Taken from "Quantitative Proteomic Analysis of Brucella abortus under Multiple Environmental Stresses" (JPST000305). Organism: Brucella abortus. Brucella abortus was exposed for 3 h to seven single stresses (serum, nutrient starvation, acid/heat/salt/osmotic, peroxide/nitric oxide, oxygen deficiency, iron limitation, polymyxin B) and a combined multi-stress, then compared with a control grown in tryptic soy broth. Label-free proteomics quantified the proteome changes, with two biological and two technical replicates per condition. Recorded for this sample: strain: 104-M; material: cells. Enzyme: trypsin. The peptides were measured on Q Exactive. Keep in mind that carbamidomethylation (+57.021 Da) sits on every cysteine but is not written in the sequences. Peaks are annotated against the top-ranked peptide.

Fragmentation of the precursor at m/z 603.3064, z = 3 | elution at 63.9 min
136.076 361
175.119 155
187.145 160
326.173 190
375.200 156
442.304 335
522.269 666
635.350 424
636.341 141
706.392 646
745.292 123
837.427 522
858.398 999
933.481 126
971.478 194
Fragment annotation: 175.119: y1, 187.145: a2, 375.200: y3, 522.269: y4, 635.350: y5, 706.392: y6, 837.427: y7, 858.398: b7, 933.481: y8-NH3, 971.478: b8
Top hit: LTDREQDIMAIFAER
Probability correct: 99%
Molecular formula: C77H126N22O26S
Theoretical neutral mass: 1806.8934 Da
Intensity explained: 78%
Cleavages seen: 7 of 14
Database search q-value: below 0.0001
Protein: Flagellar transcriptional regulator FtcR (BruAb1_1512, Q57BZ4)
Species: Brucella abortus
Residues whose order the peaks leave open: L1-D7, A13-E14